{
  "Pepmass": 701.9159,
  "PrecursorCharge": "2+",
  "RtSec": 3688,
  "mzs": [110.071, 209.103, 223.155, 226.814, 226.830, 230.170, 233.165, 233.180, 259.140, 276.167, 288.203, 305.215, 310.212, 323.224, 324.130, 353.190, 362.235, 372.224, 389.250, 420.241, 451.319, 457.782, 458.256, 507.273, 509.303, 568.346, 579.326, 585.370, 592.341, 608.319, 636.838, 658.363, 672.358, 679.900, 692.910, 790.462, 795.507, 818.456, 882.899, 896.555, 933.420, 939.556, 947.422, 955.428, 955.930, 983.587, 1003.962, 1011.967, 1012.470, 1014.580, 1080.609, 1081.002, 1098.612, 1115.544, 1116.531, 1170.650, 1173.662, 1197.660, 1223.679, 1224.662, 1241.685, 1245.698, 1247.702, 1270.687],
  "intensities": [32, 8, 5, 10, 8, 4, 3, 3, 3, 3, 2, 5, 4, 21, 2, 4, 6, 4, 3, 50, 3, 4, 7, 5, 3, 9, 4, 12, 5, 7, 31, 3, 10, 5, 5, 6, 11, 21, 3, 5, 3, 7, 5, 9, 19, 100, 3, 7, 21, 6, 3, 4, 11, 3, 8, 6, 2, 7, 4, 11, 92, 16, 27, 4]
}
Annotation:
y2 +TR	276.17
y3 +I	389.25
y5 +PV	585.37
y7 +PI	795.51
y8 +T	896.56
y9 +S	983.59
b1 +[+304.2071]-N[+0.9840]	420.24
b2 +S	507.27
b3 +T	608.32
b5 +PI	818.46
b7 +PV	1014.58
y2-17	259.14
y3-17	372.22
y5-17	568.35
a5	790.46
prec-18^2	692.91
IPV internal	310.21
intact tag	305.22
Best match: [+304.2071]-N[+0.9840]STPIPVITR - 99%
Elemental formula: C56[13C]7H108N14[15N]2O19
Calculated monoisotopic mass: 1401.8152 Da
Intensity explained: 36%
Bond coverage: 6 of 9
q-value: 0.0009
From protein: Uncharacterized protein (B9G79_01970, A0A1Z3N4L7)
Residues: 25-34
Precursor neutral mass: 1401.817 Da

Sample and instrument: The proteins were cleaved with trypsin. The peptides were measured on Orbitrap Fusion Lumos.